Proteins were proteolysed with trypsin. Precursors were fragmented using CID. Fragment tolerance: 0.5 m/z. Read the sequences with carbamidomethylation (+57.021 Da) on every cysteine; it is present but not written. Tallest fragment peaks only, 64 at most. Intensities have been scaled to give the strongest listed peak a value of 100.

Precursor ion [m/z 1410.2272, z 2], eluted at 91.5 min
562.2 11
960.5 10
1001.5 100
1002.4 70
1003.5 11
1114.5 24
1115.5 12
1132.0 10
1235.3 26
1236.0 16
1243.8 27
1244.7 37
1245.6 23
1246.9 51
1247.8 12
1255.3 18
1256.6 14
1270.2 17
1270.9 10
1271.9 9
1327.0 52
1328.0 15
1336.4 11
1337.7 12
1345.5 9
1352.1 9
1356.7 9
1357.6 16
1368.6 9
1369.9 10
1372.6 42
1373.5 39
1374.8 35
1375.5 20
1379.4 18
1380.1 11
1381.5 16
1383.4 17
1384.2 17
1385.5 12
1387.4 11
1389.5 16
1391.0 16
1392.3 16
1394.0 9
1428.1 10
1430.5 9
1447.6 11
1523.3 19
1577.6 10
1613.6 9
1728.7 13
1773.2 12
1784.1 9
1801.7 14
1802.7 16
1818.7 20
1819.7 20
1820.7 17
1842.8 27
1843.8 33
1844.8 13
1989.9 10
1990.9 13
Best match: NLEVLNFFNN[+0.9840]QIEELPTQISSLQK (0.70); NLEVLNFFNNQ[+0.9840]IEELPTQISSLQK (0.10); NLEVLNFFN[+0.9840]NQIEELPTQISSLQK (0.05)
Precursor neutral mass: 2818.440 Da
Interpreted peaks, assuming the first:
y9: 1001.5
y9 M+1: 1002.4
y12: 1372.6
y12 M+1: 1373.5
y16 M+1: 1843.8
y16: 1842.8
y10: 1114.5
b15: 1818.7
b15 M+1: 1819.7
b15-NH3 M+1: 1802.7
b15-NH3: 1801.7
y17 M+1: 1990.9
y15: 1728.7
y10 M+1: 1115.5
b12: 1447.6
y5: 562.2
y17: 1989.9
b8-NH3: 960.5
y14: 1613.6
b12-NH3: 1430.5